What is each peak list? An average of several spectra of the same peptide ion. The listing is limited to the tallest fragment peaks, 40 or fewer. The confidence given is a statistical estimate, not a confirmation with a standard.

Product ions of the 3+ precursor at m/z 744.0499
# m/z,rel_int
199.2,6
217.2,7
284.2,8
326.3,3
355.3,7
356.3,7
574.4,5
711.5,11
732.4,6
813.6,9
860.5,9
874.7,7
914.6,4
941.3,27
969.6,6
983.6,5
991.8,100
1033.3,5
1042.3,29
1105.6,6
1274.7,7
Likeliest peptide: FTTDEEVDRAIELTVHQVK
Conf.: 0.90
Modifications: none | Molecular formula: C97H156N26O34 | Cleavages seen: 4 of 18
Fragment ions: 711.5 is y6, 860.5 is b15^2, 941.3 is y16^2, 991.8 is y17^2, 1042.3 is y18^2 or b18^2

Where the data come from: Sample species: Zea mays. Fragmentation used: HCD. Fragment masses are of low resolution, good to about 0.5 m/z.